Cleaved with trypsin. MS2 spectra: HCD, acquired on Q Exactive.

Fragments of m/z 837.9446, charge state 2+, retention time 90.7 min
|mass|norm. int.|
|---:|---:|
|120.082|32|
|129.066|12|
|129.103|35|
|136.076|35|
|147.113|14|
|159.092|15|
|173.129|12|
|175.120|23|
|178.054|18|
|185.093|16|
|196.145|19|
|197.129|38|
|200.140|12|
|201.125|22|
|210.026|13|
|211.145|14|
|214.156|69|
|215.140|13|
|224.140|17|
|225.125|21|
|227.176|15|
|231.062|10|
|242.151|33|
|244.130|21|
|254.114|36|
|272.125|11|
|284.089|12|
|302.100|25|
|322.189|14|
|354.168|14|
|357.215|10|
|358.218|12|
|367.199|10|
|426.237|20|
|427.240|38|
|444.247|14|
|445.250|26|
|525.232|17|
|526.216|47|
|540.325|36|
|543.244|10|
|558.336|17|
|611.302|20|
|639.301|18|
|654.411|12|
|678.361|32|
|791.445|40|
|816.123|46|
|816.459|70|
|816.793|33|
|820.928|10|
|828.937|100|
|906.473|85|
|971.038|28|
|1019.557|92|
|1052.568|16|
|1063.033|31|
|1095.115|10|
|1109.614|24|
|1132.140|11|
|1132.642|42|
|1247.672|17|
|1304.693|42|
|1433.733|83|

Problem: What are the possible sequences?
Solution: QIEGDILDINEIFR, almost certain, 99%

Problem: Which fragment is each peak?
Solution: 120.082 -> imm(F); 175.120 -> y1; 214.156 -> a2; 224.140 -> b2-18; 225.125 -> b2-17; 227.176 -> int. IL; 242.151 -> b2; 284.089 -> int. EGD-18; 302.100 -> int. EGD; 322.189 -> y2; 354.168 -> b3-17; 525.232 -> b5-18; 526.216 -> b5-17; 543.244 -> b5; 639.301 -> b6-17; 678.361 -> y5; 791.445 -> y6; 828.937 -> p-18^2; 906.473 -> y7; 1019.557 -> y8; 1132.642 -> y9; 1247.672 -> y10; 1304.693 -> y11; 1433.733 -> y12